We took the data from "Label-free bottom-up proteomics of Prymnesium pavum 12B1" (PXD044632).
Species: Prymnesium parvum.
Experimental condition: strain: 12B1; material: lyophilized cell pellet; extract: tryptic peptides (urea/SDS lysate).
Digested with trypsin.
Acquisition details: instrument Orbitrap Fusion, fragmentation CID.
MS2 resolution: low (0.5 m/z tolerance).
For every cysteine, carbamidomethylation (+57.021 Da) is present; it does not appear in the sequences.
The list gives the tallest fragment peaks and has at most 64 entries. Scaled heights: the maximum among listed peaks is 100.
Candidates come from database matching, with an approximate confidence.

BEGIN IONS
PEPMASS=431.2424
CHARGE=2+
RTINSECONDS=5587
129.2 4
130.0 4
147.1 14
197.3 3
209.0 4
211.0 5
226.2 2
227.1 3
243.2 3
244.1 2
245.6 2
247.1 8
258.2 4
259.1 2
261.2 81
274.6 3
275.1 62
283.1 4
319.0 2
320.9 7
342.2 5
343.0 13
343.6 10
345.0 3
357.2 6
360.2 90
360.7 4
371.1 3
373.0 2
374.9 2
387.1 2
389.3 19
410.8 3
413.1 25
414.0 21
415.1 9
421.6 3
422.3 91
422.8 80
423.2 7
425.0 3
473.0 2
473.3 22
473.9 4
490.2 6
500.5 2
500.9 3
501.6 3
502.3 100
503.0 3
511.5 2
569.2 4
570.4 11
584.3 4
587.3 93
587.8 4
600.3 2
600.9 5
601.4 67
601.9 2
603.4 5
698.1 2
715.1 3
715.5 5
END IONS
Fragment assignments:
m/z 147.1: y1 +K
m/z 261.2: y2 +N
m/z 360.2: y3 +V
m/z 473.3: y4 +L
m/z 587.3: y5 +N
m/z 343.6: y6(2+) +V
m/z 275.1: b2 +[Formyl]-FV
m/z 389.3: b3 +N
m/z 502.3: b4 +L
m/z 601.4: b5 +V
m/z 243.2: y2-H2O
m/z 342.2: y3-H2O
m/z 570.4: y5-NH3
m/z 371.1: b3-H2O
m/z 584.3: b5-NH3
m/z 247.1: a2
m/z 422.3: precursor-H2O(2+)
Ranking:
#1 [Formyl]-FVNLVNK	highly likely, 90%
Molecular formula: C40H64N10O11
Error: -6.2 ppm
Protein: Thioredoxin domain-containing protein (AB1Y20_000819, A0AB34K6I6)